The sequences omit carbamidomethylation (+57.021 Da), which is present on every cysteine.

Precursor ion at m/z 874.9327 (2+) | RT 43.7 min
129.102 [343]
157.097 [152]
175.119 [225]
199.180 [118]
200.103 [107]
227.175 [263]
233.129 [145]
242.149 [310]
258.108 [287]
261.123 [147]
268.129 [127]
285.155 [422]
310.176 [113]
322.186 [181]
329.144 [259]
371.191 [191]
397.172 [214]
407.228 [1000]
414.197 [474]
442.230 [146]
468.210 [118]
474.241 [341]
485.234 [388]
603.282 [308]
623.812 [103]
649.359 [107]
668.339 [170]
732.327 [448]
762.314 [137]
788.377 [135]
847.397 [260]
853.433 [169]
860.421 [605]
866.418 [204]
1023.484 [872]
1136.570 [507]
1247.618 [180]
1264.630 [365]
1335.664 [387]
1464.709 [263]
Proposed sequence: [+43.0058]-LQEAQLYKEEGNQR
Match probability: 0.99
Also possible: nothing close
Modified residues: carbamylation on the N-terminus
Chemical formula: C73H117N23O27
Precursor error: +1.1 ppm
Intensity explained: 73%
Cleavages seen: 11 of 13
Peak annotations: 175.12: y1+, 474.24: y4+, 603.28: y5+, 732.33: y6+, 860.42: y7+, 1023.48: y8+, 1136.57: y9+, 1264.63: y10+, 1335.66: y11+, 668.34: y11++, 1464.71: y12+, 157.10: b1+, 285.16: b2+, 414.20: b3+, 485.23: b4+, 623.81: y10-H2O++, 788.38: y13-NH3++, 268.13: b2-NH3+, 397.17: b3-NH3+, 468.21: b4-NH3+, 129.10: a1+, 866.42: parent-NH3++, 200.10: int(AQ), 242.15: int(QL), 258.11: int(QE), 329.14: int(QEA), 442.23: int(EAQL)

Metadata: Sampled organism(s): Homo sapiens. Sample details: clinical group: histologically normal; time: fetal; material: ovary; extract: basic reversed-phase peptide fractionation; method: basic reversed-phase fractionation, LTQ Orbitrap Elite; fraction: 17. Proteolysis: trypsin. Fragmentation | HCD.